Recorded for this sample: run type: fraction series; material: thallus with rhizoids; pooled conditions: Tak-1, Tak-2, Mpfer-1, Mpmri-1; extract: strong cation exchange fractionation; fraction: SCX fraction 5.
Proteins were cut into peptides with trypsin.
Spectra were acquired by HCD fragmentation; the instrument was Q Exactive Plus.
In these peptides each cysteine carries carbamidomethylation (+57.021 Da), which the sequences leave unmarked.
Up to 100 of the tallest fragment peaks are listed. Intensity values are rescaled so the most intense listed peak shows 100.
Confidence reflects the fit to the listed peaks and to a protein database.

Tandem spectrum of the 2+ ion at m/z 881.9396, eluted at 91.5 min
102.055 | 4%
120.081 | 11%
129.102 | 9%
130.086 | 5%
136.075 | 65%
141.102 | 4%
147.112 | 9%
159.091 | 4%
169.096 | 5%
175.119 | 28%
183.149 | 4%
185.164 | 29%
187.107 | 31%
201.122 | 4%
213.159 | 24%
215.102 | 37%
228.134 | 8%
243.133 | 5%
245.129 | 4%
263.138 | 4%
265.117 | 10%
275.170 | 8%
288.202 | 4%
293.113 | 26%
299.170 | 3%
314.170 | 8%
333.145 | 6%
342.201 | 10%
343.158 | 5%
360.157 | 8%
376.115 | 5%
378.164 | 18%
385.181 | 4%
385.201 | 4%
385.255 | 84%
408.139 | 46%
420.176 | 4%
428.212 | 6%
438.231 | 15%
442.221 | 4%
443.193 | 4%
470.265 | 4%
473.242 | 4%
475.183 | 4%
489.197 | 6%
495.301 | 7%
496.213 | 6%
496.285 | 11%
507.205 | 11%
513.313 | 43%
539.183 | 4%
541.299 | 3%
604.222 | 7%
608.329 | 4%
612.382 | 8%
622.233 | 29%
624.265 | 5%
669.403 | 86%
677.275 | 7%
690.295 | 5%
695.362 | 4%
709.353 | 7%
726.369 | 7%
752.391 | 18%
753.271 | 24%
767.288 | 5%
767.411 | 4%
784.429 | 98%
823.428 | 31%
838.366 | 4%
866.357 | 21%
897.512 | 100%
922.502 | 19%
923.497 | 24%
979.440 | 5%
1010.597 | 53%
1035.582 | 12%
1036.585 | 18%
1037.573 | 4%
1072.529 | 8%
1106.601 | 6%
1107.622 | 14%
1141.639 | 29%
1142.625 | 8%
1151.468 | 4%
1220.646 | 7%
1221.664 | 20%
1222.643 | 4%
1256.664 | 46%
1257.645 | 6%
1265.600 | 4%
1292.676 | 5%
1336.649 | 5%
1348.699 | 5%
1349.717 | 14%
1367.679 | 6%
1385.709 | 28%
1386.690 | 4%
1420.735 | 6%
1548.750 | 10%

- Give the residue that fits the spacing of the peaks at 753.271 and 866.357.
  The spacing comes out at 113.086. That corresponds to leucine or isoleucine (L/I), residue mass 113.084.

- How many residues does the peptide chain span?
  15 residues.

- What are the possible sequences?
  DVYEDMLLDGVQPLR (secure, 99%)

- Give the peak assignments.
  102.055 = E immonium | 136.075 = Y immonium | 175.119 = y1 | 187.107 = a2 | 215.102 = b2 | 228.134 = VQ internal | 245.129 = ML internal | 263.138 = VY internal | 265.117 = YE-CO internal | 288.202 = y2 | 293.113 = YE internal | 360.157 = b3-H2O | 376.115 = EDM internal | 378.164 = b3 | 385.255 = y3 | 408.139 = YED internal | 473.242 = DMLL internal | 489.197 = b4-H2O | 495.301 = y4-H2O | 496.285 = y4-NH3 | 507.205 = b4 | 513.313 = y4 | 539.183 = YEDM internal | 604.222 = b5-H2O | 612.382 = y5 | 622.233 = b5 | 669.403 = y6 | 753.271 = b6 | 784.429 = y7 | 838.366 = a7 | 866.357 = b7 | 897.512 = y8 | 979.440 = b8 | 1010.597 = y9 | 1141.639 = y10 | 1256.664 = y11 | 1385.709 = y12
Probable co-eluting peptide: VIEAGANALVAGSAVYGAK (2+), giving 147.112 = y1 | 213.159 = b2 | 275.170 = y3 | 342.201 = b3 | 438.231 = y4 | 541.299 = b6 | 752.391 = y8 | 823.428 = y9 | 922.502 = y10 | 1035.582 = y11